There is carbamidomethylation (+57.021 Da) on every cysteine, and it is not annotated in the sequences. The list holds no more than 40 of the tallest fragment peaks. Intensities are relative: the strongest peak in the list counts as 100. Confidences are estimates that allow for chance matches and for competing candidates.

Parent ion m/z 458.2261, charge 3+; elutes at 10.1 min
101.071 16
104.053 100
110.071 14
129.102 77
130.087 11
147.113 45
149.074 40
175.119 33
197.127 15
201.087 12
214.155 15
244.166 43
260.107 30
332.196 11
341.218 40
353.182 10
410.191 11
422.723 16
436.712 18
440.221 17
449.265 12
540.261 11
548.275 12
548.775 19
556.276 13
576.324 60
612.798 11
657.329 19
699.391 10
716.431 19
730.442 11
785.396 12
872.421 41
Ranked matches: {"MQQISQTSHGQK": "99%"}
PTMs: none | Formula: C55H93N19O20S | Share of listed intensity explained: 55% | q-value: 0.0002 | Organism: Nasonia vitripennis | Order taken from the database: M1-Q2, Q3-I4, S8-H9, G10-Q11
Fragment assignments: imm M 104.053 | y1-18 129.102 | y1 147.113 | y8 872.421 | b2 260.107 | y6 657.329 | y10-17^2 548.775 | y8^2 436.712 | imm Q 101.071 | imm H 110.071 | y5 556.276 | y10-18^2 548.275 | y7 785.396 | y3 332.196 | y1-17 130.087 | y11-17^2 612.798

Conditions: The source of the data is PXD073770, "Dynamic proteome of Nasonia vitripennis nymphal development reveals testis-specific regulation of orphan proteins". The biological source of the sample is Nasonia vitripennis. Cleaved with trypsin. Mass spectrometer used: Q Exactive HF.